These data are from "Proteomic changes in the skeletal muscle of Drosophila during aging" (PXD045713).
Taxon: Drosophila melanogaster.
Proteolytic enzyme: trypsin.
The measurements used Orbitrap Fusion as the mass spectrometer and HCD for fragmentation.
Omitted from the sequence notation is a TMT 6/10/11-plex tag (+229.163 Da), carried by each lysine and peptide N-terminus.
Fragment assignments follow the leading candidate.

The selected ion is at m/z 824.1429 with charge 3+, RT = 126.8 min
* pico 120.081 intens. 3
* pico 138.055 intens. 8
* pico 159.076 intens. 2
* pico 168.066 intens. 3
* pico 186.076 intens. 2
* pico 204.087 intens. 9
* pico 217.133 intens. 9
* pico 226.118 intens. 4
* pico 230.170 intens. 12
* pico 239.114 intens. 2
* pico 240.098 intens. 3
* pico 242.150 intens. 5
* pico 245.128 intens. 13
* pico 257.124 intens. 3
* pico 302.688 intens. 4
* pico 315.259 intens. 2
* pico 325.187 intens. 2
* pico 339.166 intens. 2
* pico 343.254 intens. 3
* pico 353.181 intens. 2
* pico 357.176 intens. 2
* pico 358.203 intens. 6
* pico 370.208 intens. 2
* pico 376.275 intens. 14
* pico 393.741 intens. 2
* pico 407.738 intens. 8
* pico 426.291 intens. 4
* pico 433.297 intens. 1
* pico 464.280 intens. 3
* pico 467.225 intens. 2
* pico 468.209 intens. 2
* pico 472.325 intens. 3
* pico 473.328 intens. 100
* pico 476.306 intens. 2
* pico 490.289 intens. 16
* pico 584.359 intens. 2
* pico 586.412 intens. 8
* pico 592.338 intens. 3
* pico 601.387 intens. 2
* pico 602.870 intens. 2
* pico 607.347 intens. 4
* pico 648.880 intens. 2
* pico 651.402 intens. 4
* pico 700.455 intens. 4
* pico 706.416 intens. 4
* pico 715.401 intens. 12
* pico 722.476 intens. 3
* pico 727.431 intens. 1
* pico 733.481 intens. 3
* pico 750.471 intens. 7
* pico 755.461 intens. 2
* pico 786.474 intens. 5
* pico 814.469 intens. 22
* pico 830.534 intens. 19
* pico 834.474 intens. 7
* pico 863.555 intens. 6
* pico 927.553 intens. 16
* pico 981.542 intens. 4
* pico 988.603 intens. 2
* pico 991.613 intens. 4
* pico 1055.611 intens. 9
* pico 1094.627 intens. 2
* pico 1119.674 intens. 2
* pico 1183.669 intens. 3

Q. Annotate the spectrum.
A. 376.275 [y1 +K]; 473.328 [y2 +P]; 586.412 [y3 +I]; 733.481 [y4 +F]; 830.534 [y5 +P]; 988.603 [y7 +GT]; 343.254 [b1 +L]; 490.289 [b2 +M(+15.99)]; 715.401 [b4 +PQ]; 814.469 [b5 +V]; 927.553 [b6 +L]; 1055.611 [b7 +Q]; 1183.669 [b8 +Q]; 426.291 [b2-CH4SO]; 651.402 [b4-CH4SO]; 750.471 [b5-CH4SO]; 863.555 [b6-CH4SO]; 991.613 [b7-CH4SO]; 1119.674 [b8-CH4SO]; 315.259 [a1]; 786.474 [a5]; 159.076 [GT internal]; 217.133 [PF-CO internal]; 226.118 [PQ internal]; 242.150 [LQ internal]; 245.128 [PF internal]; 257.124 [QQ internal]; 325.187 [PQV internal]; 357.176 [QLD internal]; 370.208 [LQQ internal]; 120.081 [imm F]; 230.170 [whole tag]

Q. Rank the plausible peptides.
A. LM(+15.99)PQVLQQLDAGTPFIPK
How sure: 99%

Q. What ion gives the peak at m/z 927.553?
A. m/z 927.553 is labelled b6, which refers to the first 6 residues (LMPQVL), charge 1+.